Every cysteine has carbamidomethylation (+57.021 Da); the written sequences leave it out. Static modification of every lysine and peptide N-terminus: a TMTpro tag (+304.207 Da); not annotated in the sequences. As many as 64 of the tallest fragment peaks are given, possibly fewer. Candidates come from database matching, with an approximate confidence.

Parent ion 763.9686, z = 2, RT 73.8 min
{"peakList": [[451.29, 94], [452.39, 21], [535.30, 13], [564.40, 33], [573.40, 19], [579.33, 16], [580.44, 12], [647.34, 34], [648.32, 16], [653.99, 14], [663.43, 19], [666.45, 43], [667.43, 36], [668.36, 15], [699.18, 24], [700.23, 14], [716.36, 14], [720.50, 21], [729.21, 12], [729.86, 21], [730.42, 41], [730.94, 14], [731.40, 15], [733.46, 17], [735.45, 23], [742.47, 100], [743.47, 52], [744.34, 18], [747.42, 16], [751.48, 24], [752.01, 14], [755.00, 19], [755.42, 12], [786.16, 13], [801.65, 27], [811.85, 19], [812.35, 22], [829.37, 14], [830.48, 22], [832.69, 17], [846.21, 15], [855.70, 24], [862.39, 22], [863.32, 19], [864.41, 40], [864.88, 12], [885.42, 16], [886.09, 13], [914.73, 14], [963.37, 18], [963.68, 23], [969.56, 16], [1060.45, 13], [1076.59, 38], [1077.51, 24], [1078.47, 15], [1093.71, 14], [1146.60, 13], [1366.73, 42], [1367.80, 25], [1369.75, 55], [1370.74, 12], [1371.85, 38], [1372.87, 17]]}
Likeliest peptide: ETSLEVLK - near certain
PTMs: only the fixed ones
Explained intensity: 22%
Bond coverage: 6 of 7
Precursor neutral mass: 1525.923 Da
Stretches of unproven order: S3-L4
Assignments: y1 451.29, y1+i 452.39, b2 535.30, y2 564.40, y3 663.43, b4 735.45, precursor-H2O(2+) 755.00, b5 864.41, b7 1076.59, b7+i 1077.51, y7 1093.71

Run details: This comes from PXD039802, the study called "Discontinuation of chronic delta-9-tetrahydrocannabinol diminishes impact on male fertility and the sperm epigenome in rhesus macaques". The sample was obtained from Macaca mulatta. Recorded for this sample: run type: fraction series; material: seminal fluid; mixed conditions: pre-THC, moderate THC, heavy THC and post-discontinuation samples plus pooled reference. Cleaved with trypsin. Spectra were acquired on Orbitrap Fusion. MS2 resolution: low (0.5 m/z tolerance).